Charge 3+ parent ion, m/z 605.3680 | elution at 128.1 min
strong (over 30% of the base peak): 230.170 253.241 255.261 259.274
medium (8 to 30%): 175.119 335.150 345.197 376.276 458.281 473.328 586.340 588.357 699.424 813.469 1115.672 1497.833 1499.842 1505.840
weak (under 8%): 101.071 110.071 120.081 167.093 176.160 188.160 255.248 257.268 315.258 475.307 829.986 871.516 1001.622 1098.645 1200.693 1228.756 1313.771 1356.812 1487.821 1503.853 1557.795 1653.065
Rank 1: [TMT6plex]-DIQINLNK[TMT6plex]LER
Conf.: secure
Modified residues: a TMT 6/10/11-plex tag on the N-terminus and a TMT 6/10/11-plex tag on K8; Explained intensity: 32%; Source protein: Coiled-coil domain-containing protein 177-like (MGAL_10B049131, A0A8B6GLE7); Order not fixed by the main ion series: L6-E10
Peak identities:
230.170 cleaved tag
586.340 b3
175.119 y1
458.281 b2
699.424 b4
345.197 b1
813.469 b5
1115.672 y7
1098.645 y7-NH3
1228.756 y8
1356.812 y9
1001.622 y6
871.516 y5-NH3
101.071 imm Q

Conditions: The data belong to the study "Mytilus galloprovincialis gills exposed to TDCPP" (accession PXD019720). The sample comes from Mytilus galloprovincialis. Conditions of this sample: run type: fraction series; material: gills; mixed conditions: control, solvent control (acetone) and TDCPP 10 µg/L at 7 and 28 days; extract: high pH reversed-phase peptide fraction; fraction: fraction 6. The digesting enzyme was trypsin. Analysis was carried out on LTQ Orbitrap Elite.